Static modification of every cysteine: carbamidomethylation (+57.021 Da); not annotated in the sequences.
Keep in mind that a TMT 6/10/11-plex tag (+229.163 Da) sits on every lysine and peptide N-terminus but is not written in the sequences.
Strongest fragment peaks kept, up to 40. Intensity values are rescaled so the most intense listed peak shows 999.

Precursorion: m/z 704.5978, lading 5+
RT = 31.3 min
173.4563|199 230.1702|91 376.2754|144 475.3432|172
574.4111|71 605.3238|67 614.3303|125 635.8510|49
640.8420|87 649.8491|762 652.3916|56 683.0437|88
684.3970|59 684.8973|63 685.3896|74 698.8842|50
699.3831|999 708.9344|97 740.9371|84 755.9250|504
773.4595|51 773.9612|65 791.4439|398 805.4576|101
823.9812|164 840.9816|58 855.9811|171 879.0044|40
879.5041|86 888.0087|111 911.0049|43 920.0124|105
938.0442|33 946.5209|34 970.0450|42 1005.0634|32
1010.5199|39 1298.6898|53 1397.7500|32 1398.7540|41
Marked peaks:
ion	m/z
y1	376.2754
y2	475.3432
y3	574.4111
y6	1010.5199
y7++	684.3970
y8++	740.9371
y9++	805.4576
y10++	855.9811
y11++	920.0124
y13++	1005.0634
b9++	614.3303
b10	1298.6898
b10++	649.8491
b11	1397.7500
b11++	699.3831
b12++	755.9250
b13++	791.4439
b14++	840.9816
y8-CH4SO++	708.9344
y9-CH4SO++	773.4595
y10-CH4SO++	823.9812
y11-CH4SO++	888.0087
y11-H2O++	911.0049
b4-NH3	652.3916
b9-H2O++	605.3238
b10-H2O++	640.8420
b16-H2O++	946.5209
tag ion	230.1702
y7++ iso1	684.8973
y9-CH4SO++ iso1	773.9612
b11 iso1	1398.7540
Assignment: SVRPNDEVTAVLAVQTELKECM[+15.9949]VVK
Confidence: firm, 99%
Modified residues: oxidation on M22
Formula: C144[13C]12H267N36[15N]3O47S2
Theoretical neutral mass: 3517.9457 Da
Mass error: +2.0 ppm
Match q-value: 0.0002
Source protein: Prolactin-inducible protein (PIP, P12273)
Precursor neutral mass: 3517.953 Da
Residues the ladder does not order: S1-T9, E20-M22

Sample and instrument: The analysed material came from Homo sapiens. Conditions of this sample: material: sperm from semen; clinical group: normal. Peptides were produced with trypsin as the protease. MS instrument: Orbitrap Fusion | fragmentation: HCD.